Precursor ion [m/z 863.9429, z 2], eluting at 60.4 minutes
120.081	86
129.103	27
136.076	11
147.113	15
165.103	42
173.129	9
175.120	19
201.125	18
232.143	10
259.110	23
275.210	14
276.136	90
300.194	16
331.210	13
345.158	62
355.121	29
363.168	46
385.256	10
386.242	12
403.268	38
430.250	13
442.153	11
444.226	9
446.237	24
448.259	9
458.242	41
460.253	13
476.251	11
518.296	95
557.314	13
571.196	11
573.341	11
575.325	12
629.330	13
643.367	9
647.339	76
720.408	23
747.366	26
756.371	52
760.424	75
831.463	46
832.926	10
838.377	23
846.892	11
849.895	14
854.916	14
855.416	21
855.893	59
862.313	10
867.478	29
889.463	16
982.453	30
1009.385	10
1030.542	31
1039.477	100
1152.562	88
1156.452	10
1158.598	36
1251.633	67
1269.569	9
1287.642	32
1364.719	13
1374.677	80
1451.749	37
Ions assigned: 120.081 immonium F, 129.103 y(1)-H2O, 147.113 y(1), 173.129 internal-SI-CO, 201.125 internal-SI, 259.110 b(2)-NH3, 275.210 y(2), 276.136 b(2), 300.194 internal-SIV, 345.158 b(3)-H2O, 363.168 b(3), 385.256 y(3)-H2O, 386.242 y(3)-NH3, 403.268 y(3), 448.259 a(4), 458.242 b(4)-H2O, 476.251 b(4), 518.296 y(4), 557.314 b(5)-H2O, 575.325 b(5), 629.330 y(5)-H2O, 647.339 y(5), 760.424 y(6), 831.463 y(7), 982.453 y(8), 1039.477 y(9), 1152.562 y(10), 1251.633 y(11), 1364.719 y(12), 1451.749 y(13)
Proposed sequence: FQSIVIGC[Trioxidation]ALEDQKK
ID confidence: fairly high, 90%
PTMs: trioxidation on C8
Backbone bonds with an ion: 13 of 14
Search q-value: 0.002
Protein: BAG family molecular chaperone regulator 2 (BAG2, O95816)
Protein positions: 155-169
Order not fixed by the main ion series: F1-Q2

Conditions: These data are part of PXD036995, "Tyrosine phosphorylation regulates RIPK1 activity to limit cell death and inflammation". Material from Homo sapiens was analysed. Conditions of this sample: strain: HEK293T; material: cells; genotype: overexpression of Flag-tagged human RIPK1; treatment: anti-Flag pull-down of Flag-RIPK1; extract: anti-Flag immunoprecipitate, in-gel tryptic digest. Digestion enzyme: trypsin. Note that the data were acquired on Orbitrap Fusion with HCD fragmentation.